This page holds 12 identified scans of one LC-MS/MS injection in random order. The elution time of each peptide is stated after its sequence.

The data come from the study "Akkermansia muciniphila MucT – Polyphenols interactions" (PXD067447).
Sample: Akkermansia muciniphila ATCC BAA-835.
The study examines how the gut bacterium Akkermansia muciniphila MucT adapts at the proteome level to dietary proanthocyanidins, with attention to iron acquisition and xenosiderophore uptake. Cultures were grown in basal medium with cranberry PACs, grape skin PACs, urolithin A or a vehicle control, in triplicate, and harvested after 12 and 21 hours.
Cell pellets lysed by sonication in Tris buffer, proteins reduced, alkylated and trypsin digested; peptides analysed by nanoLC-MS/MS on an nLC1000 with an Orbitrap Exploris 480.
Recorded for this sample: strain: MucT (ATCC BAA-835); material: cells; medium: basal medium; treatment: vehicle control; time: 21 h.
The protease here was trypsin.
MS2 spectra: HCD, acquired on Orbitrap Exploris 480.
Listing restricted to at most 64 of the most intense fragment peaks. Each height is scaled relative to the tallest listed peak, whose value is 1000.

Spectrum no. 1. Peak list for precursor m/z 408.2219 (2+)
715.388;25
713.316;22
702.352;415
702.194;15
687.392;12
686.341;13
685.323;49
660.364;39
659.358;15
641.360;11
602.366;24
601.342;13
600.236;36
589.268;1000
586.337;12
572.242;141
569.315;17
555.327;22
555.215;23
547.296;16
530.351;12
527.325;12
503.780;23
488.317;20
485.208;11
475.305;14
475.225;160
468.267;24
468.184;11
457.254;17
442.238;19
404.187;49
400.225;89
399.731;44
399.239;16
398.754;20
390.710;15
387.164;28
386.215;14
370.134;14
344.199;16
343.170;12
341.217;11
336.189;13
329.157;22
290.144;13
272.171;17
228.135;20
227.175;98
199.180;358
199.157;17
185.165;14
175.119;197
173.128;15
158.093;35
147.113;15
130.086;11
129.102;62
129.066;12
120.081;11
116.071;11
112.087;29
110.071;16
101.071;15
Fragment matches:
175.119  y1
290.144  y2
404.187  y3
475.225  y4
589.268  y5
702.352  y6
227.175  b2
341.217  b3
158.093  y1-17
387.164  y3-17
572.242  y5-17
685.323  y6-17
343.170  y6-17^2
199.180  a2
228.135  internal LN
112.087  Imm-R-17
Sequence: ILNANDR - confident
tR = 9.8 min

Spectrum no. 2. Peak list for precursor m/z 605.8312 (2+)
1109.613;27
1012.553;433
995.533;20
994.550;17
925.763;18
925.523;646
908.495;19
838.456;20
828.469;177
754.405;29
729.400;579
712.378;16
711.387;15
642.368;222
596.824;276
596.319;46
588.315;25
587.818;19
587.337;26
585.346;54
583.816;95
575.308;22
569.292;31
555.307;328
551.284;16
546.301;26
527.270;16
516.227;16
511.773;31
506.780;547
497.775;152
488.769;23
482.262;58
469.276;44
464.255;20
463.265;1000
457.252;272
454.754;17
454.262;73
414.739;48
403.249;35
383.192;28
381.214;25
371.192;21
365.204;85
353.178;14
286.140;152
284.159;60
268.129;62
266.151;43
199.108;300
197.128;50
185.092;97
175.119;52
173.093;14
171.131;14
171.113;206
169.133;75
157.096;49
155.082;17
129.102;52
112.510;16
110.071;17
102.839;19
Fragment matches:
175.119  y1
457.252  y4
585.346  y5
642.368  y6
729.400  y7
365.204  y7^2
828.469  y8
414.739  y8^2
925.523  y9
463.265  y9^2
1012.553  y10
506.780  y10^2
1109.613  y11
555.307  y11^2
199.108  b2
286.140  b3
383.192  b4
482.262  b5
569.292  b6
754.405  b8
711.387  y7-18
712.378  y7-17
908.495  y9-17
454.262  y9-18^2
454.754  y9-17^2
994.550  y10-18
995.533  y10-17
497.775  y10-18^2
546.301  y11-18^2
268.129  b3-18
464.255  b5-18
551.284  b6-18
171.113  a2
596.824  prec-18^2
157.096  internal PS-28
169.133  internal PV-28
185.092  internal PS
197.128  internal PV
266.151  internal SPV-18
284.159  internal SPV
371.192  internal SPVS
381.214  internal PSPV
469.276  internal PVSGK
Sequence: TPSPVSGKPNAR - confident
tR = 8.1 min

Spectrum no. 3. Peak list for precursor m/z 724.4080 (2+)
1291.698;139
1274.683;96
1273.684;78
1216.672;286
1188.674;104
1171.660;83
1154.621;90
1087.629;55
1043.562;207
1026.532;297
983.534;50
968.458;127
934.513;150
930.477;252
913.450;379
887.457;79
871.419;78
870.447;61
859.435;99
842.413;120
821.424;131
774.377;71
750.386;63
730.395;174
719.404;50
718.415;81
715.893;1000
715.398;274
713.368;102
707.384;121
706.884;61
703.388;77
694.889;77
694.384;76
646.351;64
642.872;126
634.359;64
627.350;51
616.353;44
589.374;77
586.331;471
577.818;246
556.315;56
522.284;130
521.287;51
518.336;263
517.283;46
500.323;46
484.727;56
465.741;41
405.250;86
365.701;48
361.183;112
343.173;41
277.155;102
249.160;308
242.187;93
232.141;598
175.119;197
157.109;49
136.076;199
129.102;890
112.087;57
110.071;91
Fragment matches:
175.119  y1
232.141  y2
361.183  y3
517.283  y4
616.353  y5
730.395  y6
365.701  y6^2
859.435  y7
930.477  y8
465.741  y8^2
1043.562  y9
522.284  y9^2
1171.660  y10
586.331  y10^2
642.872  y11^2
277.155  b2
405.250  b3
518.336  b4
589.374  b5
718.415  b6
1087.629  b9
1216.672  b10
1273.684  b11
157.109  y1-18
343.173  y3-18
713.368  y6-17
842.413  y7-17
913.450  y8-17
1026.532  y9-17
1154.621  y10-17
577.818  y10-17^2
634.359  y11-17^2
500.323  b4-18
249.160  a2
1188.674  a10
715.398  prec-18^2
715.893  prec-17^2
242.187  internal LK
112.087  Imm-R-17
136.076  Imm-Y
1274.683  b11 13C
Sequence: YLKLAENVREGR - confident
Apparently also in the isolation window: AANEKLAQQYGVR, 2+, precursor 724.39. Ions: b6 627.350, y6 750.386, y7 821.424, y8 934.513
tR = 15.7 min

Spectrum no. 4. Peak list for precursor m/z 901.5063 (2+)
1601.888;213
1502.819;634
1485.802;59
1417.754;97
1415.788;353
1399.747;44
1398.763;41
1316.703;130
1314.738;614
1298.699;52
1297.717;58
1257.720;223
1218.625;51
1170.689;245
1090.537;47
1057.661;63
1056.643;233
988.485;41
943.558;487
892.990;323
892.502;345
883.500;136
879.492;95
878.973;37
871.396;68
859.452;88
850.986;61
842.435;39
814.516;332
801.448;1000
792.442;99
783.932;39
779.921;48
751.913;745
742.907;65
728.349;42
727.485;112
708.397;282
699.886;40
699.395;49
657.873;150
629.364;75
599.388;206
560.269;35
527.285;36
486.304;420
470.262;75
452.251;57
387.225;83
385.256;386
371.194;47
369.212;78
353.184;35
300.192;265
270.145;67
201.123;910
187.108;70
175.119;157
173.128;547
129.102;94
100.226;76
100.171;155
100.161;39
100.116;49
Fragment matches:
175.119  y1
385.256  y3
486.304  y4
599.388  y5
727.485  y6
814.516  y7
943.558  y8
1056.643  y9
1170.689  y10
1257.720  y11
629.364  y11^2
1314.738  y12
657.873  y12^2
1415.788  y13
708.397  y13^2
1502.819  y14
751.913  y14^2
1601.888  y15
801.448  y15^2
850.986  y16^2
201.123  b2
300.192  b3
387.225  b4
859.452  b9
1316.703  b13
1417.754  b14
1297.717  y12-17
1398.763  y13-17
699.395  y13-18^2
699.886  y13-17^2
1485.802  y14-17
742.907  y14-18^2
792.442  y15-18^2
369.212  b4-18
470.262  b5-18
527.285  b6-18
1298.699  b13-18
1399.747  b14-18
173.128  a2
892.502  prec-18^2
892.990  prec-17^2
187.108  internal VS
Sequence: TVVSTGSNIESKITPLR - confident
tR = 25.3 min

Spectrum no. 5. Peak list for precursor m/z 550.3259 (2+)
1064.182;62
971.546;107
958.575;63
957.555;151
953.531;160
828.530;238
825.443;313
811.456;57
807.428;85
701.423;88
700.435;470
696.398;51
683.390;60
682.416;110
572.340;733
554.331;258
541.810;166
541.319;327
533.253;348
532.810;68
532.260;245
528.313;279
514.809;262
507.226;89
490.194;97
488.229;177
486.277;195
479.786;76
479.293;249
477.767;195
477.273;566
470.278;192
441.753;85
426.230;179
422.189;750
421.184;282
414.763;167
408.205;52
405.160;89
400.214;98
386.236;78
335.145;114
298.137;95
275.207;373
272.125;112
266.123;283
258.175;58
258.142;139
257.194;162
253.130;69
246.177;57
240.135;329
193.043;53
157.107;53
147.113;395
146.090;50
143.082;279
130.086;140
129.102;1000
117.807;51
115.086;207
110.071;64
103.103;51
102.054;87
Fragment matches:
147.113  y1
275.207  y2
572.340  y5
700.435  y6
828.530  y7
414.763  y7^2
957.555  y8
479.293  y8^2
514.809  y9^2
143.082  b2
272.125  b3
400.214  b4
528.313  b5
696.398  b7
825.443  b8
953.531  b9
477.273  b9^2
129.102  y1-18
130.086  y1-17
257.194  y2-18
386.236  y3-18
554.331  y5-18
682.416  y6-18
470.278  y8-18^2
807.428  b8-18
115.086  a2
541.319  prec-18^2
541.810  prec-17^2
240.135  internal EK-18
258.142  internal EK
298.137  internal PAE
102.054  Imm-E
Sequence: AAEKKPAEKK - confident
tR = 5.3 min

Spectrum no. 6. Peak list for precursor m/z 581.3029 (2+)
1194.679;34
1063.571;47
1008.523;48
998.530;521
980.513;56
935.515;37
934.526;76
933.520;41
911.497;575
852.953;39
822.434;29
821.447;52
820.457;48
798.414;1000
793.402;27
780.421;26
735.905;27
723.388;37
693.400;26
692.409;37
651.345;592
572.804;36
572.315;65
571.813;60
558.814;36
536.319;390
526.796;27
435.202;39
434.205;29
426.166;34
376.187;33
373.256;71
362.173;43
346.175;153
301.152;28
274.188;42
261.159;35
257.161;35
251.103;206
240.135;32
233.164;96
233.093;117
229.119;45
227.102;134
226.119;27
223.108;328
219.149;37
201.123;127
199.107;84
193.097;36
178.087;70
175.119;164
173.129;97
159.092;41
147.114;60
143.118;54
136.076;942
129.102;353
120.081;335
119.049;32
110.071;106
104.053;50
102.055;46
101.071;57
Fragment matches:
175.119  y1
274.188  y2
373.256  y3
536.319  y4
651.345  y5
798.414  y6
911.497  y7
998.530  y8
251.103  b2
257.161  y2-17
980.513  y8-18
233.093  b2-18
346.175  b3-18
223.108  a2
173.129  internal SL-28
201.123  internal SL
233.164  internal LF-28
261.159  internal LF
376.187  internal LFD
426.166  internal FDY
120.081  Imm-F
136.076  Imm-Y
Sequence: YSLFDYVVR - confident
tR = 40.3 min

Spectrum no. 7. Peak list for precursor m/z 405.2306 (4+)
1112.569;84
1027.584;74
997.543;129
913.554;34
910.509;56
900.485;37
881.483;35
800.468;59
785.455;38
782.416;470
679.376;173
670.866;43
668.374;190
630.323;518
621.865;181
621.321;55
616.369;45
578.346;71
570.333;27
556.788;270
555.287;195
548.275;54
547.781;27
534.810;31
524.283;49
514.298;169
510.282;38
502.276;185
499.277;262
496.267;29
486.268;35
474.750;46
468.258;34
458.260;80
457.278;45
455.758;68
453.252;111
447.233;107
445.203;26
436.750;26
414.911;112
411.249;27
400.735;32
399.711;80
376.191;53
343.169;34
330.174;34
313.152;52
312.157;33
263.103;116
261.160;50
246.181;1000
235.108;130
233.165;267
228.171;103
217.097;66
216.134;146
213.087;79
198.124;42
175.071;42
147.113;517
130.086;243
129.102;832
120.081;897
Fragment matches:
147.113  y1
246.181  y2
458.260  y4
800.468  y7
400.735  y7^2
913.554  y8
457.278  y8^2
1027.584  y9
514.298  y9^2
578.346  y10^2
621.865  y11^2
414.911  y11^3
679.376  y12^2
453.252  y12^3
502.276  y13^3
261.160  b2
376.191  b3
129.102  y1-18
130.086  y1-17
228.171  y2-18
670.866  y12-17^2
445.203  b4-18
233.165  a2
198.124  internal SK-18
213.087  internal PD
216.134  internal SK
235.108  internal FD-28
263.103  internal FD
312.157  internal VPD
468.258  internal RVPD
120.081  Imm-F
Sequence: LFDSKNLSRVPDVK - confident
tR = 22.2 min

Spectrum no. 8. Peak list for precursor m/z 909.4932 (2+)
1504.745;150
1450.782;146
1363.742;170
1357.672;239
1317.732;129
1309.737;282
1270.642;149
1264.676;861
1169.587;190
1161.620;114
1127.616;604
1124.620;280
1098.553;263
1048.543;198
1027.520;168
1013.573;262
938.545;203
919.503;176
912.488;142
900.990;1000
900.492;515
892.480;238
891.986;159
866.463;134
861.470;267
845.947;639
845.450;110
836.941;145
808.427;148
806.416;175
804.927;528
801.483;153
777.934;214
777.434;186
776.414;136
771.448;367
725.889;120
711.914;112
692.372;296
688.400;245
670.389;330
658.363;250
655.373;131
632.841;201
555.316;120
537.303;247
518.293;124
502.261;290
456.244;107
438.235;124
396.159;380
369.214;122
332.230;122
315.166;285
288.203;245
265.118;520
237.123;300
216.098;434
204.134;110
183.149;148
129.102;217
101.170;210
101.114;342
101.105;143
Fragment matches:
204.134  y2
332.230  y3
518.293  y5
688.400  y7
801.483  y8
938.545  y9
1124.620  y10
1309.737  y12
655.373  y12^2
711.914  y13^2
777.434  y14^2
265.118  b2
396.159  b3
129.102  y1-18
670.389  y7-18
1169.587  b10-18
237.123  a2
900.492  prec-18^2
777.934  y14^2 13C
900.990  prec-18^2 13C
Sequence: TYMIGKWHLGLGEKGK - confident
Apparently also in the isolation window: SQVFSTAADNQPAVDIR, 2+, precursor 909.95. Ions: b2 216.098, y2 288.203, b3 315.166, y8 912.488, y9 1027.520, y10 1098.553, y12 1270.642, y13 1357.672, y14 1504.745
tR = 26.2 min

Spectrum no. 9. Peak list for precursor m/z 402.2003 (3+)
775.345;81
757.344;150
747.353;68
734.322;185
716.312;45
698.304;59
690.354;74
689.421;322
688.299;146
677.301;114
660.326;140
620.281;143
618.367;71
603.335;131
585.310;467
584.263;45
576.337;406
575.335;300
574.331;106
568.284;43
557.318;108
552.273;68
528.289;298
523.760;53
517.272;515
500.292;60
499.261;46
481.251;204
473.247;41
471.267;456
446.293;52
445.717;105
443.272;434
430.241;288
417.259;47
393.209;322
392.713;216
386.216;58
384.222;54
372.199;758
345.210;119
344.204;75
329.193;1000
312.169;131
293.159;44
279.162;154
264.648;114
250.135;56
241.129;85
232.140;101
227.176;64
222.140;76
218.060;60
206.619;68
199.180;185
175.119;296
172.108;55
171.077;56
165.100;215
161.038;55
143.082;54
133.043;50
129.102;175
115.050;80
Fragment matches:
175.119  y1
232.140  y2
329.193  y3
165.100  y3^2
430.241  y4
517.272  y5
620.281  y6
677.301  y7
734.322  y8
372.199  b4
471.267  b5
528.289  b6
264.648  b6^2
585.310  b7
293.159  b7^2
775.345  b9
312.169  y3-17
206.619  y4-18^2
499.261  y5-18
250.135  y5-18^2
716.312  y8-18
241.129  b2-17
568.284  b7-17
757.344  b9-18
344.204  a4
443.272  a5
500.292  a6
557.318  a7
747.353  a9
115.050  internal GG
133.043  internal GC-28
161.038  internal GC
218.060  internal GGC
Sequence: RTGGVGGCSTPGR - confident
tR = 8.1 min

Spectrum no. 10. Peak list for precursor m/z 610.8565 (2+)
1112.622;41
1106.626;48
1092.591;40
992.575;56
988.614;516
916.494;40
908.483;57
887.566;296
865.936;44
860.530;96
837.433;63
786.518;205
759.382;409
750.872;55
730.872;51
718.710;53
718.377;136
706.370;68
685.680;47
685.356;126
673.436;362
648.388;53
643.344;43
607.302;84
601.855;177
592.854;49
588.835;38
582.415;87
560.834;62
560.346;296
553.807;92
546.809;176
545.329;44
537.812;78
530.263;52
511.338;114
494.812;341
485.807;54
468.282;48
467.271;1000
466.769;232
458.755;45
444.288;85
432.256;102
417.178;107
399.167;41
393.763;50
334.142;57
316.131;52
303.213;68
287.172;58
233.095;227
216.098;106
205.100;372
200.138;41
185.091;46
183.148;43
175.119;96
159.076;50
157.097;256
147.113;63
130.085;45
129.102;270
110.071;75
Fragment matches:
147.113  y1
303.213  y2
432.256  y3
560.346  y4
673.436  y5
786.518  y6
393.763  y6^2
887.566  y7
444.288  y7^2
988.614  y8
494.812  y8^2
233.095  b2
334.142  b3
129.102  y1-18
130.085  y1-17
485.807  y8-18^2
316.131  b3-18
417.178  b4-18
530.263  b5-18
643.344  b6-18
205.100  a2
601.855  prec-18^2
Sequence: TMTTLLKERK - confident
tR = 13.1 min

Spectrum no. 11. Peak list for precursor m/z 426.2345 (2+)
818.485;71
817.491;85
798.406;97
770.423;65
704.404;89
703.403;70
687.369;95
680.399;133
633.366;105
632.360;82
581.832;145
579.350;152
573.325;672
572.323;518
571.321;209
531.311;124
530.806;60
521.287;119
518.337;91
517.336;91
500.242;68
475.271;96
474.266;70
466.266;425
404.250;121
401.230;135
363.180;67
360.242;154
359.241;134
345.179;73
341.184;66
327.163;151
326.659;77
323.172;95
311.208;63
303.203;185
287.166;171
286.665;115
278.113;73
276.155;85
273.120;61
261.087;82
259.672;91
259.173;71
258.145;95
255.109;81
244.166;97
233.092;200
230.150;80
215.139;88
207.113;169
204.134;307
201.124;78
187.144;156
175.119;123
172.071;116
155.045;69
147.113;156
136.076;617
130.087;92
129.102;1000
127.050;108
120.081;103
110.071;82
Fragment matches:
147.113  y1
204.134  y2
303.203  y3
466.266  y4
579.350  y5
680.399  y6
172.071  b2
273.120  b3
129.102  y1-18
130.087  y1-17
155.045  b2-17
255.109  b3-18
136.076  Imm-Y
Sequence: GNTIYVGK - confident
Apparently also in the isolation window: ITKDLADLKEK, 3+, precursor 425.25. Ions: b2 215.139, y2 276.155, y3 404.250, y4 517.336, y5 632.360, y6 703.403
tR = 12.9 min

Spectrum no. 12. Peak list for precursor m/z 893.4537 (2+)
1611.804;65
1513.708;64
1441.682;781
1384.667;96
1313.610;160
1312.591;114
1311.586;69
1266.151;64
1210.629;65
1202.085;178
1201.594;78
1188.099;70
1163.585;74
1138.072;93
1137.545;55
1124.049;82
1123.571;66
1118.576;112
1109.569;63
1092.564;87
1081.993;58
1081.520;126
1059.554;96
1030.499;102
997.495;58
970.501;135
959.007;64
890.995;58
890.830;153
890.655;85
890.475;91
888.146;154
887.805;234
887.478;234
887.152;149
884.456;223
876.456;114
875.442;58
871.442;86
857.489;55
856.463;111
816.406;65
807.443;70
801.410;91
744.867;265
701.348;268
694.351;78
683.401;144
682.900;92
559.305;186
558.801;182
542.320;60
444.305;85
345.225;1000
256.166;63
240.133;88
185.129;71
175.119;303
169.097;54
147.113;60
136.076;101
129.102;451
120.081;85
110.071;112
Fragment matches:
175.119  y1
345.225  y3
694.351  y6
807.443  y7
970.501  y8
701.348  y12^2
256.166  b3
816.406  b8
1092.564  b10
1163.585  b11
1441.682  b13
1611.804  b15
1109.569  y9-17
1210.629  y10-17
1384.667  y12-17
1513.708  y13-17
884.456  prec-18^2
185.129  internal AL
136.076  Imm-Y
Sequence: AALEACTRYLAYDLGR - confident
tR = 35.8 min